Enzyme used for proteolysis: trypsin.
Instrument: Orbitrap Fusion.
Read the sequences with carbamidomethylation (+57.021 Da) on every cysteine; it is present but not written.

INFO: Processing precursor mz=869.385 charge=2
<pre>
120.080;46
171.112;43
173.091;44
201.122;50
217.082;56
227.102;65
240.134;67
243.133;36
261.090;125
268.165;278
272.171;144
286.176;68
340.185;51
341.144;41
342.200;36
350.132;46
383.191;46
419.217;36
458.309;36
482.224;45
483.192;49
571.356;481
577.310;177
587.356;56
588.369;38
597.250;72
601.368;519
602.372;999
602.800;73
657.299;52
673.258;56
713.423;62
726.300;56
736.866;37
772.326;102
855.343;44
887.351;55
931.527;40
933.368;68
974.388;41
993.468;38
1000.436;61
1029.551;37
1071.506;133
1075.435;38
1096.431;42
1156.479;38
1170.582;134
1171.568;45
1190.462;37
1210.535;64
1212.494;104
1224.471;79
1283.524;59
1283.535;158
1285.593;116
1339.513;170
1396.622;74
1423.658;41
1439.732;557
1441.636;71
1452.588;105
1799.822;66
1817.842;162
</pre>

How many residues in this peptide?
Length: 16 residues.

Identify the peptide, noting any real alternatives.
ATLLDGAYHEVDSSEM, 0.99

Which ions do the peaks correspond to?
{"173.091": "b2", "261.090": "y2-H2O", "268.165": "b3-H2O", "286.176": "b3", "342.200": "LLD internal", "933.368": "y8", "1071.506": "b10", "1096.431": "y9", "1170.582": "b11", "1224.471": "y11", "1285.593": "b12", "1339.513": "y12", "1441.636": "b14-H2O", "1452.588": "y13"}